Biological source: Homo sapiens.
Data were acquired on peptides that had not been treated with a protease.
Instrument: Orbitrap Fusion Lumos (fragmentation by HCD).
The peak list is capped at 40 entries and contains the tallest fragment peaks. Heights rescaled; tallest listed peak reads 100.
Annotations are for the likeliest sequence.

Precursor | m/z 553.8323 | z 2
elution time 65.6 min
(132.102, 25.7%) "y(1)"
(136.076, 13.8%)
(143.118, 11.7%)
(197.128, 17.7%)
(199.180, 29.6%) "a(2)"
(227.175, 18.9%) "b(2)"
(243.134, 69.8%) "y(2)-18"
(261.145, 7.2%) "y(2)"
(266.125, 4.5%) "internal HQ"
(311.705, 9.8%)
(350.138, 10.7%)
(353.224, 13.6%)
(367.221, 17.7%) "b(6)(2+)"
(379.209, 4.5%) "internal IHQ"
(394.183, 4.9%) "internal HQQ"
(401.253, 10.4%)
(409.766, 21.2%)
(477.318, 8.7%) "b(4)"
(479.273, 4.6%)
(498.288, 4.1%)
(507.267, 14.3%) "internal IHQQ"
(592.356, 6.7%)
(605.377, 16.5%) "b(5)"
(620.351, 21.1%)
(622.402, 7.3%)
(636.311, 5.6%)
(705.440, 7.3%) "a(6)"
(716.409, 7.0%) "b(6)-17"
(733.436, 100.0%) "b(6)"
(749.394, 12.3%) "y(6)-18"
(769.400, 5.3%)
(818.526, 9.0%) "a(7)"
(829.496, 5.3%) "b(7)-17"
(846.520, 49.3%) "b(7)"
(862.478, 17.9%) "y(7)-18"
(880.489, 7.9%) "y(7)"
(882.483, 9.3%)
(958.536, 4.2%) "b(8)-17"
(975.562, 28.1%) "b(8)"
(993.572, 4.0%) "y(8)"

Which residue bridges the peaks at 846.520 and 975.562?
The spacing of 129.042 matches glutamate (E), whose residue mass is 129.043.

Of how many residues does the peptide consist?
The peptide has 9 residues.

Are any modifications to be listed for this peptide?
No.

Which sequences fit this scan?
ILIHQQIEL
How sure: 99%
Alternatives: none in contention

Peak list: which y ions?
y1, y2, y7 and y8.

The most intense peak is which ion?
The peak at m/z 733.436 is assigned to b(6), which represents the first 6 residues (ILIHQQ), charge 1+.

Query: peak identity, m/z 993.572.
The annotation at m/z 993.572 is y(8), which stands for the last 8 residues (LIHQQIEL), charge 1+.